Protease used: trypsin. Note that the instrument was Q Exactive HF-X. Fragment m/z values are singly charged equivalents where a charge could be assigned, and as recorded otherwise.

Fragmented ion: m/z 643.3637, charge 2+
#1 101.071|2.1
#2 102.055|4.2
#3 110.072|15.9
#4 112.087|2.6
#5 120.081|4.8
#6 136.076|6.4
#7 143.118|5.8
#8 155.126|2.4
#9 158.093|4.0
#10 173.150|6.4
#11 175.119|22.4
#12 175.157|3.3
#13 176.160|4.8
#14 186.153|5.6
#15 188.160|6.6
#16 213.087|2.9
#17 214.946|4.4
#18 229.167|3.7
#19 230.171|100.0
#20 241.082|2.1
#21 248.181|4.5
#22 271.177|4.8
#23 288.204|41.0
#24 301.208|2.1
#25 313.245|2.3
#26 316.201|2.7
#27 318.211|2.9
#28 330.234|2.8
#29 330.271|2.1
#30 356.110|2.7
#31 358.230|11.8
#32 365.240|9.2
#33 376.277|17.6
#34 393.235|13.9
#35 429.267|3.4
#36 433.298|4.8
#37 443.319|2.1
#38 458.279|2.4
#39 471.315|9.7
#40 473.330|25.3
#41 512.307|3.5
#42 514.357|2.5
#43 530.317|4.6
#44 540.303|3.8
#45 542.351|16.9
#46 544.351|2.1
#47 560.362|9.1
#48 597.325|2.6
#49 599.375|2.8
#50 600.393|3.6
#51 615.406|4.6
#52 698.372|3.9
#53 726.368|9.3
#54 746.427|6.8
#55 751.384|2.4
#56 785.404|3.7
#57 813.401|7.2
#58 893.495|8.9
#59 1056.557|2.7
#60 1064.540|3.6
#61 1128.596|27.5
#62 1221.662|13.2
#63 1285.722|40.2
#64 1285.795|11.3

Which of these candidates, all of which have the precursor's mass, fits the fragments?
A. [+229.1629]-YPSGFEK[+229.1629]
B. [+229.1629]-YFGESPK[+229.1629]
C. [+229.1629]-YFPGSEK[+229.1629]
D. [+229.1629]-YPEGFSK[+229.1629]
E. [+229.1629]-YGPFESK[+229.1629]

Option: B; peptide: [+229.1629]-YFGESPK[+229.1629].

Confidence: 0.99
Peak annotations:
tag ion	230.171
prec	1285.722
y2	473.330
y1	376.277
y3-H2O	542.351
b1	393.235
b4	726.368
a1	365.240
y3	560.362
y6	893.495
b5	813.401
y5	746.427
imm(Y)	136.076
imm(F)	120.081
imm(E)	102.055
a4	698.372
b2	540.303
a5	785.404
a2	512.307
b3	597.325